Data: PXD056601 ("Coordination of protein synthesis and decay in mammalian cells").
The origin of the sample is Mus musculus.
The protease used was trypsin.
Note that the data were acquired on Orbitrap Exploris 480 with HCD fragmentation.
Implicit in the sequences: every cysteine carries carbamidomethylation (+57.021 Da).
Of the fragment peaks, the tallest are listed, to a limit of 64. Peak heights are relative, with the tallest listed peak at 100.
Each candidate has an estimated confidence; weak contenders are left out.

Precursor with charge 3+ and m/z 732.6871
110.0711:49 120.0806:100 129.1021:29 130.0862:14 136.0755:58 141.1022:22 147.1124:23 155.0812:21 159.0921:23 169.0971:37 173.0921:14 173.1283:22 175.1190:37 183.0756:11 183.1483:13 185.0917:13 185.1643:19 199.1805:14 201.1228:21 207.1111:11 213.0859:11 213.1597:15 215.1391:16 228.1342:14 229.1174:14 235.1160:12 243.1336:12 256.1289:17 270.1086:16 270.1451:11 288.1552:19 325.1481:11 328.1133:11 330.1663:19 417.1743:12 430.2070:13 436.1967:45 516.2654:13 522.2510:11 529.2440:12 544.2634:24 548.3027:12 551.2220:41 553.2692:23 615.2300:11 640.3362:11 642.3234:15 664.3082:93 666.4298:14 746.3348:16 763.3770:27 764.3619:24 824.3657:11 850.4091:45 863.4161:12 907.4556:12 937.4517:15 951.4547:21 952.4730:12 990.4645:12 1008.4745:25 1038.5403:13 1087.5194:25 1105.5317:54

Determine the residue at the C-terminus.
It is arginine (R).

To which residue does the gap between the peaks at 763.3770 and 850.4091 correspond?
The gap is 87.0321, which matches serine (S), residue mass 87.0320.

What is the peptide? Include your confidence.
EASFSELVLDPGTSVIDTCR
Reliability: 0.99
Other contenders: none close

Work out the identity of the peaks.
F immonium 120.0806
internal PG 155.0812
a2 173.0921
y1 175.1190
b2-H2O 183.0756
internal DP-CO 185.0917
internal LV-CO 185.1643
internal LD-CO 201.1228
internal DP 213.0859
internal LV 213.1597
internal EL-CO 215.1391
internal LD 229.1174
internal EL 243.1336
internal PGT 256.1289
b3-H2O 270.1086
internal TSV-H2O 270.1451
internal TSV 288.1552
internal SEL 330.1663
b4-H2O 417.1743
y3 436.1967
y10-H2O²⁺ 544.2634
y4 551.2220
y10²⁺ 553.2692
y5 664.3082
b7-H2O 746.3348
y6 763.3770
y7 850.4091
b8 863.4161
y8 951.4547
y9-H2O 990.4645
y9 1008.4745
y10-H2O 1087.5194
y10 1105.5317

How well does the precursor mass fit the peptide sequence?
The calculated m/z comes out at 732.6878, for an error of -1.0 ppm.

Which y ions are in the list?
y1, y3, y4, y5, y6, y7, y8, y9 and y10.

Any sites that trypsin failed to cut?
No missed sites.

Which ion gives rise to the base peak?
At m/z 120.0806: F immonium, corresponding to the immonium ion of phenylalanine.